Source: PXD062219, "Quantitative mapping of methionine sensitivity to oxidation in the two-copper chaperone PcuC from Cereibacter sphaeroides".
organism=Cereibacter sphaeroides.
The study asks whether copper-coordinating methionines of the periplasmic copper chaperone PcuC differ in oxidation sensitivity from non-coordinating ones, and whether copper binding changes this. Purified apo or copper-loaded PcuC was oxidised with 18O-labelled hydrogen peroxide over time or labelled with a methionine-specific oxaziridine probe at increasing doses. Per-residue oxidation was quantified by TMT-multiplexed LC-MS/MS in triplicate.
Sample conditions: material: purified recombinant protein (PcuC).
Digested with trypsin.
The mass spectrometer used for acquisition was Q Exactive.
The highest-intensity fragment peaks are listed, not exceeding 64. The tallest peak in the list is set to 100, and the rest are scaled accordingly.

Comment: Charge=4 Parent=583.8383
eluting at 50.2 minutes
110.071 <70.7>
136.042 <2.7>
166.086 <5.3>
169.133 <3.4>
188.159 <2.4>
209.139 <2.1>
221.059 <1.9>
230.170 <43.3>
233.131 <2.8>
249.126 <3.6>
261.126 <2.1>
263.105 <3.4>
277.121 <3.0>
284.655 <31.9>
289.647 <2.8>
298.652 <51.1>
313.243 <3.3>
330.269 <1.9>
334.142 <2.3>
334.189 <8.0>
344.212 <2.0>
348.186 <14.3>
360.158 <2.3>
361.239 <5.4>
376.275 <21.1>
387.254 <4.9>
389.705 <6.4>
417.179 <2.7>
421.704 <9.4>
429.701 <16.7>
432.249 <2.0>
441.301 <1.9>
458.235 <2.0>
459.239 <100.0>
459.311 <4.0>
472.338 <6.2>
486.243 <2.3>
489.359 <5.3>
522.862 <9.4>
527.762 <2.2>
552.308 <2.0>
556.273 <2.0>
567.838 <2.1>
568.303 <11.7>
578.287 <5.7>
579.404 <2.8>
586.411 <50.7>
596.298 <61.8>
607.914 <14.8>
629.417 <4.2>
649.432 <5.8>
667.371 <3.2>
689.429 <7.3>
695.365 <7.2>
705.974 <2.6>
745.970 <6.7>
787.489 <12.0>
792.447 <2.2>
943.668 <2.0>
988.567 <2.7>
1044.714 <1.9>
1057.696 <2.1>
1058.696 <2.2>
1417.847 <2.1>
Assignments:
ion	m/z
y(1) +K[+229.1629]	376.275
y(2) +L	489.359
y(3) +P	586.411
y(4) +K[+229.1629]	943.668
y(4)++	472.338
y(5) +T	1044.714
y(5)++	522.862
y(6)++ +L	579.404
y(7)++ +G	607.914
y(8)++ +M[+31.9898]	689.429
y(9)++ +L	745.970
b(2) +[+229.1629]-GG	344.212
b(3) +D	459.239
b(4) +H	596.298
b(4)++	298.652
b(5) +V	695.365
b(5)++	348.186
b(6)++ +M[+15.9949]	421.704
b(4)-H2O	578.287
b(4)-H2O++	289.647
a(4)	568.303
a(5)	667.371
precursor-CH4SO++++	567.838
internal M[+31.9898]G	221.059
internal M[+15.9949]L-CO	233.131
internal LM[+31.9898]-CO	249.126
internal M[+15.9949]L	261.126
internal LM[+31.9898]	277.121
internal LM[+31.9898]G	334.142
internal TK[+229.1629]-H2O	441.301
internal TK[+229.1629]	459.311
internal GLTK[+229.1629]	629.417
imm H	110.071
whole tag	230.170
Leading candidate: [+229.1629]-GGDHVM[+15.9949]LM[+31.9898]GLTK[+229.1629]PLK[+229.1629]
Probability: 90%
Precursor error: -0.9 ppm
Bonds covered: 13 of 14
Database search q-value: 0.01
Protein: Copper chaperone PCu(A)C (RSP_2017, Q3J4W6)
Residues the ladder does not order: G1-G2